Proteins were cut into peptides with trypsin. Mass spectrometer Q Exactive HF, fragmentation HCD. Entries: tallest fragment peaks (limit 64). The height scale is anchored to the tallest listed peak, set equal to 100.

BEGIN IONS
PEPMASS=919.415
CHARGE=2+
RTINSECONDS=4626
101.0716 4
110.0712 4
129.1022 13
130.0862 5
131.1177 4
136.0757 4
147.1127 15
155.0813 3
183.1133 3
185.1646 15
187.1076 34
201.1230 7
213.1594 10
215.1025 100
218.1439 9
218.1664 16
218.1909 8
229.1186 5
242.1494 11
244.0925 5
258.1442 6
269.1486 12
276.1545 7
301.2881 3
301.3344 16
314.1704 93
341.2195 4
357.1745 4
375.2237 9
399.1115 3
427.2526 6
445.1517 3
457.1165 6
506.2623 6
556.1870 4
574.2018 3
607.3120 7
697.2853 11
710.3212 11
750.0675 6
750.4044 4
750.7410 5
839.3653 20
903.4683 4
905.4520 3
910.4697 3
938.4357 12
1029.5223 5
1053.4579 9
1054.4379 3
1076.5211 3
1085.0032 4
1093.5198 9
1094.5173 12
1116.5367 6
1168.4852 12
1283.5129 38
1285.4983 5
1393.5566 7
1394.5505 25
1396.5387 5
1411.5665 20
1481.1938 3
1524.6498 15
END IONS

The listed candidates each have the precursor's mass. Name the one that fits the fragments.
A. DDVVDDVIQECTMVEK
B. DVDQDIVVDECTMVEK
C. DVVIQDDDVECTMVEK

The answer is C, DVVIQDDDVECTMVEK.

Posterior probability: 99%
Matched peaks: 215.1025 = b2+; 314.1704 = b3+; 1283.5129 = y11+; 187.1076 = a2+; 1394.5505 = y12-NH3+; 839.3653 = y7+; 1411.5665 = y12+; 1524.6498 = y13+; 147.1127 = y1+; 185.1646 = internal VI-CO; 129.1022 = y1-H2O+; 1168.4852 = y10+; 938.4357 = y8+; 697.2853 = y12-H2O++; 242.1494 = internal IQ; 710.3212 = y6+; 213.1594 = internal VI; 1053.4579 = y9+; 375.2237 = y3+; 1393.5566 = y12-H2O+; 201.1230 = internal VE-CO; 276.1545 = y2+; 607.3120 = y5+; 258.1442 = y2-H2O+; 427.2526 = b4+; 506.2623 = y4+; 229.1186 = internal VE; 130.0862 = y1-NH3+; 244.0925 = internal QD; 341.2195 = internal VIQ; 101.0716 = immonium Q; 357.1745 = internal IQD